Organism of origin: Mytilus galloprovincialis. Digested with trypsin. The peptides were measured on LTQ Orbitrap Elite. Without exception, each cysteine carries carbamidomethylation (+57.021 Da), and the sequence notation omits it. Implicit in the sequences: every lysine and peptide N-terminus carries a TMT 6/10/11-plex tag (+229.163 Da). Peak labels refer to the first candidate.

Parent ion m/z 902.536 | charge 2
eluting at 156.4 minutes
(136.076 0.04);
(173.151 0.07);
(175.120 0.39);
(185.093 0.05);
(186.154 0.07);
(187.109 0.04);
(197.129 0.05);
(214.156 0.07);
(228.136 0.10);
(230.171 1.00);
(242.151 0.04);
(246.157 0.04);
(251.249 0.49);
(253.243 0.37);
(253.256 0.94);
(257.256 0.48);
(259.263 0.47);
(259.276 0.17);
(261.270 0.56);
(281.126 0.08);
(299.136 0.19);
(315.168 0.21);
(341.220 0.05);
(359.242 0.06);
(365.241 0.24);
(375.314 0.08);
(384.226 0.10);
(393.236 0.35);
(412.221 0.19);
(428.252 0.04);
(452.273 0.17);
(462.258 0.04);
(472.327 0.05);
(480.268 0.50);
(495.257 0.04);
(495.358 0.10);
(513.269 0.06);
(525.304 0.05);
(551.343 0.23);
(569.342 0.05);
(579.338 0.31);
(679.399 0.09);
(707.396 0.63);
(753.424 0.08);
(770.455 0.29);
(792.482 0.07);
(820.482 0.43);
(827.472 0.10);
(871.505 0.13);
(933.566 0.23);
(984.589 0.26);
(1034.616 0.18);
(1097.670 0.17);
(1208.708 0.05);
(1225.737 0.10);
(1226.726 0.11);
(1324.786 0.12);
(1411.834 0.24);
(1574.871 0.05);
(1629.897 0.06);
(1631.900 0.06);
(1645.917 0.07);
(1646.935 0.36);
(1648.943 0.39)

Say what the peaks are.
mz,ion
175.120,y1
246.157,y2
359.242,y3
472.327,y4
770.455,y7
871.505,y8
984.589,y9
1097.670,y10
1225.737,y11
1411.834,y13
393.236,b1
480.268,b2
579.338,b3
707.396,b4
820.482,b5
933.566,b6
1034.616,b7
569.342,y5-NH3
753.424,y7-NH3
1208.708,y11-NH3
462.258,b2-H2O
365.241,a1
452.273,a2
551.343,a3
679.399,a4
792.482,a5
185.093,internal PS
187.109,internal SV
214.156,internal QL-CO
228.136,internal VQ
242.151,internal QL
281.126,internal PSN-H2O
299.136,internal PSN
315.168,internal SVQ
341.220,internal VQL
412.221,internal PSNL
428.252,internal SVQL
525.304,internal PSNLL
136.076,Imm-Y
230.171,cleaved tag

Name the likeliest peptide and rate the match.
YSVQLLTPSNLLAR (0.99)

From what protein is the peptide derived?
RuvB-like helicase (MGAL_10B093938, A0A8B6CPS6), residues 405 to 418.

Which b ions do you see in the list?
b1, b2, b3, b4, b5, b6 and b7.

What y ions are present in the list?
y1, y2, y3, y4, y7, y8, y9, y10, y11 and y13.

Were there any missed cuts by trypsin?
None present.